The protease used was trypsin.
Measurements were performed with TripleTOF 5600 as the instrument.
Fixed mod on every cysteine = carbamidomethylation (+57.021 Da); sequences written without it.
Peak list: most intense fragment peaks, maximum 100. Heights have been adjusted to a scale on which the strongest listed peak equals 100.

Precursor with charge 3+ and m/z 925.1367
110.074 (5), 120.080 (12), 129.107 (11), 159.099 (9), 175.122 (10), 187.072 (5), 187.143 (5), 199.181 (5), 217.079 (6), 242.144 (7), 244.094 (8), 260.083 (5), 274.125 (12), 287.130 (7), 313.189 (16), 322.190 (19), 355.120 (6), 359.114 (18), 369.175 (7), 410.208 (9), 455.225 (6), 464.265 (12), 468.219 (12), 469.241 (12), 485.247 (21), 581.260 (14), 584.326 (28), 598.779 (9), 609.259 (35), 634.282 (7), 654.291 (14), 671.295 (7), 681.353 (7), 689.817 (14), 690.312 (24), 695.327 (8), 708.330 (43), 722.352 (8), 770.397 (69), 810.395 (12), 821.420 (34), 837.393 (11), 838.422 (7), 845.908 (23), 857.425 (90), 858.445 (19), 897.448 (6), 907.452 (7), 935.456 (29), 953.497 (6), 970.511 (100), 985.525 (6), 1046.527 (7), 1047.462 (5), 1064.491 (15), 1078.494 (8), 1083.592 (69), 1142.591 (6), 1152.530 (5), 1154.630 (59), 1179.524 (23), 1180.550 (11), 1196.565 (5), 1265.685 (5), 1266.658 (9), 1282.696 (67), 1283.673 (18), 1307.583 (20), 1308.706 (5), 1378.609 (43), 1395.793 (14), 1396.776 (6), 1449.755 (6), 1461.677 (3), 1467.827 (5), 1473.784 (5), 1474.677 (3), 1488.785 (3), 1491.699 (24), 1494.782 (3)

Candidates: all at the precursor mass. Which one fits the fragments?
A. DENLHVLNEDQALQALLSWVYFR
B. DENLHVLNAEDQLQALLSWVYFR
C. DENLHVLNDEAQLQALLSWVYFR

It's A: DENLHVLNEDQALQALLSWVYFR. Totals of matched b and y ions: 25 for A, 21 for B and 22 for C.

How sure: 99%
Interpreted peaks: 175.122 = y1; 322.190 = y2; 485.247 = y3; 584.326 = y4; 770.397 = y5; 857.425 = y6; 970.511 = y7; 1083.592 = y8; 1154.630 = y9; 1282.696 = y10; 1395.793 = y11; 359.114 = b3; 609.259 = b5; 708.330 = b6; 821.420 = b7; 935.456 = b8; 1064.491 = b9; 1179.524 = b10; 1307.583 = b11; 654.291 = b11++; 1378.609 = b12; 689.817 = b12++; 1491.699 = b13; 810.395 = b14++; 845.908 = b15++; 468.219 = y3-NH3; 953.497 = y7-NH3; 1265.685 = y10-NH3; 1142.591 = y19-H2O++; 690.312 = b6-H2O; 1047.462 = b9-NH3; 581.260 = b10-H2O++; 1474.677 = b13-NH3; 837.393 = b15-NH3++; 217.079 = a2; 244.094 = internal-EN; 313.189 = internal-QAL; 410.208 = internal-VYF; 110.074 = H immonium; 120.080 = F immonium